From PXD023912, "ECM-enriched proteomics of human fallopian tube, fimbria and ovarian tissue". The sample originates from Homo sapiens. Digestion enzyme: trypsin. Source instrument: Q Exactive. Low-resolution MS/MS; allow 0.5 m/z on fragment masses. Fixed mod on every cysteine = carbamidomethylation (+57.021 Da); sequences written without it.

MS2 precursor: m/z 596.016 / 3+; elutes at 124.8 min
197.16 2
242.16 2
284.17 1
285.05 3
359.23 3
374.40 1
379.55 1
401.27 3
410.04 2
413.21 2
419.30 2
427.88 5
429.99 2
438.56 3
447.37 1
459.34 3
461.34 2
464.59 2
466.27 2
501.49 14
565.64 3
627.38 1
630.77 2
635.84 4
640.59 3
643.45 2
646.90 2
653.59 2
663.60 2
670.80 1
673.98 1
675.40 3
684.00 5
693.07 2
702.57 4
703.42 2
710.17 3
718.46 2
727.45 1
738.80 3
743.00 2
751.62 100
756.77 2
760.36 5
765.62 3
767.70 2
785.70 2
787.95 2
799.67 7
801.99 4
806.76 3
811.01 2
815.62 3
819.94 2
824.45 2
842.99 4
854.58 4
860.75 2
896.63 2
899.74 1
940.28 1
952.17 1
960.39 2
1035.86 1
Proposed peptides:
- (+43.01)-LQPVLQPLPSPGVGGKR (75%)
- something else (25%)
Measured neutral mass: 1785.026 Da
What each peak is:
427.88	y9++
501.49	y15+++
635.84	b12++
751.62	y15++
815.62	y16++
854.58	y9